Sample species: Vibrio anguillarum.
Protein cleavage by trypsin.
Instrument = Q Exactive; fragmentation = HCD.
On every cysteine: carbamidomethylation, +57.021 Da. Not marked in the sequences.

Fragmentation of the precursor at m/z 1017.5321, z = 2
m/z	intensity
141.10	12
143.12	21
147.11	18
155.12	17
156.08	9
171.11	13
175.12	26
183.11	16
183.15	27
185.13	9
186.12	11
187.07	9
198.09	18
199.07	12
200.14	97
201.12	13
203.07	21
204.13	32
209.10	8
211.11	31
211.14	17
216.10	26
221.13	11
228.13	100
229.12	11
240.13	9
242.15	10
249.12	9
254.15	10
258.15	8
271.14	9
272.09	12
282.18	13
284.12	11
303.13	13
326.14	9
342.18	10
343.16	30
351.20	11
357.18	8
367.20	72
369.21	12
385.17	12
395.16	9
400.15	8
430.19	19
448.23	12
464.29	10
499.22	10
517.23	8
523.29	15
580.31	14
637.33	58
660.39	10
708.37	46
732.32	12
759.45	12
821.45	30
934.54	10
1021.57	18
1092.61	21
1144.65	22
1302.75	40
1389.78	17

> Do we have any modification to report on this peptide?
Modifications to report: none.

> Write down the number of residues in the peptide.
Residue count: 21.

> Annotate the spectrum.
147.11 is y1 +K, 204.13 is y2 +G, 367.20 is y3 +Y, 523.29 is y5 +GV, 580.31 is y6 +G, 637.33 is y7 +G, 708.37 is y8 +A, 821.45 is y9 +L, 934.54 is y10 +I, 1021.57 is y11 +S, 1092.61 is y12 +A, 1302.75 is y14 +PI, 1389.78 is y15 +S, 228.13 is b2 +NL, 343.16 is b3 +D, 430.19 is b4 +S, 517.23 is b5 +S, 732.32 is b7 +QS, 186.12 is y2-H2O, 211.11 is b2-NH3, 326.14 is b3-NH3, 499.22 is b5-H2O, 200.14 is a2, 183.11 is internal SI-H2O, 183.15 is internal PI-CO, 185.13 is internal IA, 198.09 is internal SQ-H2O, 201.12 is internal SI, 203.07 is internal DS, 211.14 is internal PI, 216.10 is internal SQ, 229.12 is internal LD, 242.15 is internal LAG, 271.14 is internal GGGV, 282.18 is internal PIA, 303.13 is internal SSQ, 369.21 is internal SPIA

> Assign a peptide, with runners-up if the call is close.
* NLDSSQSPIASILAGGGVYGK (prob. 99%)

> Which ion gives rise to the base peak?
Assignment for m/z 228.13: b2, i.e. the first 2 residues (NL), charge 1+.

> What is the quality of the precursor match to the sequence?
The calculated m/z equals 1017.5287; accordingly, the error equals +3.3 ppm.

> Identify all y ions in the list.
y1, y2, y3, y5, y6, y7, y8, y9, y10, y11, y12, y14 and y15.

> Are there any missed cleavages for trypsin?
Missed cleavages: none.